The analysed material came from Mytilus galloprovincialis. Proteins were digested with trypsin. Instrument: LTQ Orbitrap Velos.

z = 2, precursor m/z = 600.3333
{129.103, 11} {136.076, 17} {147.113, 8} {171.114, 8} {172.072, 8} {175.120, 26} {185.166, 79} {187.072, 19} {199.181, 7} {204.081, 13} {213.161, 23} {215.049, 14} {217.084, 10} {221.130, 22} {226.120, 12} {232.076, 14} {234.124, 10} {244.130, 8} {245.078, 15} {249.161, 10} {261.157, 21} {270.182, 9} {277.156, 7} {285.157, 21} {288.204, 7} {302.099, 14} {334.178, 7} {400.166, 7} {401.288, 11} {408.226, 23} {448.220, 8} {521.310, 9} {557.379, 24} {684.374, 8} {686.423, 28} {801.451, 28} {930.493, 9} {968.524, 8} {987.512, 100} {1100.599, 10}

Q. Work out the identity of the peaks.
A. 171.11 internal LG, 175.12 y(1), 185.17 a(2), 187.07 internal GE, 213.16 b(2), 217.08 internal ED-28, 245.08 internal ED, 270.18 b(3), 288.20 y(2), 302.10 internal GED, 401.29 y(3), 557.38 y(5), 686.42 y(6), 801.45 y(7), 930.49 y(8), 987.51 y(9), 1100.60 y(10)

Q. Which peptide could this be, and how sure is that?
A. VLGEDEGVILR (confidence 99%)

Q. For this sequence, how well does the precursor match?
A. theoretical_mz=600.3352; error=-3.1 ppm.

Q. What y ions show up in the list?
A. y1, y2, y3, y5, y6, y7, y8, y9 and y10.

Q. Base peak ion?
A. Identity of m/z 987.512: y(9) - the last 9 residues (GEDEGVILR), charge 1+.